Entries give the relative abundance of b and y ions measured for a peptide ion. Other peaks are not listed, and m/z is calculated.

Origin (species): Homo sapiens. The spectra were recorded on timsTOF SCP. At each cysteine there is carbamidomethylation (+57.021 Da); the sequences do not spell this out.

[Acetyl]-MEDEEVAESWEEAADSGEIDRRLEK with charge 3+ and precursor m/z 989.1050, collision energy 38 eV
    [418.128, 90] <b3>
    [465.280, 83] <y7²⁺>
    [547.170, 44] <b4>
    [601.828, 100] <y10²⁺>
    [676.213, 57] <b5>
    [701.442, 34] <y5>
    [775.281, 83] <b6>
    [846.319, 53] <b7>
    [859.421, 63] <y15²⁺>
    [995.977, 79] <y17²⁺>
    [1060.498, 57] <y18²⁺>
    [1096.017, 67] <y19²⁺>
    [1145.551, 33] <y20²⁺>
    [1648.632, 62] <b14>

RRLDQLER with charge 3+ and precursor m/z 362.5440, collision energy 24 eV
    [271.164, 66] <b4²⁺>
    [304.162, 41] <y2>
    [313.210, 21] <b2>
    [335.193, 47] <b5²⁺>
    [391.735, 17] <b6²⁺>
    [417.246, 17] <y3>
    [426.294, 25] <b3>
    [456.257, 27] <b7²⁺>
    [465.262, 100] <y7²⁺>
    [541.320, 16] <b4>
    [545.304, 60] <y4>
    [660.331, 28] <y5>
    [669.379, 23] <b5>
    [773.415, 8] <y6>
    [782.463, 17] <b6>
    [911.506, 13] <b7>

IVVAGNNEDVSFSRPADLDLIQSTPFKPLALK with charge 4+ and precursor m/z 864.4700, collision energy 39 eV
    [312.228, 72] <b3>
    [383.265, 56] <b4>
    [440.287, 52] <b5>
    [457.297, 82] <y8²⁺>
    [507.821, 69] <y9²⁺>
    [541.371, 39] <y5>
    [551.337, 59] <y10²⁺>
    [615.366, 90] <y11²⁺>
    [668.373, 44] <b7>
    [669.466, 50] <y6>
    [671.908, 54] <y12²⁺>
    [797.415, 85] <b8>
    [913.587, 37] <y8>
    [1000.490, 6] <b19²⁺>
    [1057.032, 100] <b20²⁺>
    [1101.667, 38] <y10>
    [1393.703, 6] <b26²⁺>

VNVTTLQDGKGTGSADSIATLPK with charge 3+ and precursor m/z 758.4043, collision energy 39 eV
    [214.119, 45] <b2>
    [244.166, 61] <y2>
    [313.187, 100] <b3>
    [357.250, 69] <y3>
    [414.235, 47] <b4>
    [642.419, 52] <y6>
    [701.880, 100] <y15²⁺>
    [772.881, 78] <b16²⁺>
    [823.423, 75] <y17²⁺>
    [844.477, 62] <y8>
    [879.965, 81] <y18²⁺>
    [915.515, 63] <y9>
    [930.489, 61] <y19²⁺>
    [981.013, 60] <y20²⁺>
    [1030.547, 64] <y21²⁺>
    [1087.569, 94] <y22²⁺>
    [1217.637, 18] <y13>

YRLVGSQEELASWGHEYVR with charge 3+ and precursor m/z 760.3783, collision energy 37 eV
    [274.187, 14] <y2>
    [352.180, 32] <y5²⁺>
    [437.251, 23] <y3>
    [467.243, 26] <b8²⁺>
    [473.730, 31] <y7²⁺>
    [517.246, 21] <y8²⁺>
    [531.764, 24] <b9²⁺>
    [532.324, 18] <b4>
    [552.765, 40] <y9²⁺>
    [566.293, 12] <y4>
    [589.346, 20] <b5>
    [609.307, 27] <y10²⁺>
    [623.825, 20] <b11²⁺>
    [676.378, 14] <b6>
    [703.352, 18] <y5>
    [760.374, 64] <y6>
    [760.381, 100] <b13²⁺>
    [802.379, 4] <y13²⁺>
    [804.436, 24] <b7>
    [921.942, 13] <b16²⁺>
    [933.479, 16] <b8>
    [946.453, 12] <y7>
    [980.482, 18] <y17²⁺>
    [1033.485, 6] <y8>
    [1053.008, 19] <b18²⁺>
    [1062.521, 2] <b9>
    [1104.522, 12] <y9>
    [1217.606, 19] <y10>
    [1246.643, 13] <b11>

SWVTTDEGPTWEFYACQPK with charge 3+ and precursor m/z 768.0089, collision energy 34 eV
    [302.150, 87] <y5²⁺>
    [373.187, 72] <b3>
    [532.255, 47] <y4>
    [603.292, 100] <y5>
    [690.309, 63] <b6>
    [766.355, 95] <y6>
    [819.352, 63] <b7>
    [913.424, 87] <y7>

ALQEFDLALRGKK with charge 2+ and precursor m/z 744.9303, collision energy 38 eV
    [313.187, 100] <b3>
    [488.330, 53] <y4>
    [589.298, 55] <b5>
    [785.536, 82] <y7>
    [900.562, 8] <y8>
    [1157.631, 67] <b10>
    [1176.674, 32] <y10>

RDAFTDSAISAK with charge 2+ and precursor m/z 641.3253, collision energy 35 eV
    [218.150, 53] <y2>
    [272.135, 42] <b2>
    [305.182, 67] <y3>
    [418.266, 92] <y4>
    [489.303, 100] <y5>
    [490.241, 41] <b4>
    [576.335, 24] <y6>
    [591.289, 24] <b5>
    [691.362, 42] <y7>
    [706.315, 41] <b6>
    [793.348, 12] <b7>
    [864.385, 99] <b8>
    [977.469, 23] <b9>
    [1064.501, 36] <b10>
    [1125.542, 37] <y11>
    [1135.538, 14] <b11>

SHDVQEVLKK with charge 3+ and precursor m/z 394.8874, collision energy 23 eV
    [225.098, 41] <b2>
    [340.125, 93] <b3>
    [388.292, 93] <y3>
    [439.194, 77] <b4>
    [479.782, 88] <y8²⁺>
    [487.360, 46] <y4>
    [548.311, 60] <y9²⁺>
    [567.252, 47] <b5>
    [616.403, 100] <y5>
    [696.295, 66] <b6>
    [744.461, 40] <y6>
    [795.363, 57] <b7>

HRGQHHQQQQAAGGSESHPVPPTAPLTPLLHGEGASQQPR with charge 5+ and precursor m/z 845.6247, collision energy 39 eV
    [377.186, 78] <b6²⁺>
    [441.216, 100] <b7²⁺>
    [533.755, 58] <y10²⁺>
    [590.297, 43] <y11²⁺>
    [616.306, 42] <b5>
    [668.822, 73] <b11²⁺>
    [686.358, 25] <y6>
    [743.379, 40] <y7>
    [753.365, 39] <b6>
    [912.915, 40] <b17²⁺>
    [929.444, 27] <y9>
    [981.445, 48] <b18²⁺>
    [1029.971, 36] <b19²⁺>
    [1034.053, 78] <y20²⁺>
    [1079.505, 58] <b20²⁺>
    [1132.113, 49] <y22²⁺>
    [1176.558, 77] <b22²⁺>
    [1262.600, 51] <b24²⁺>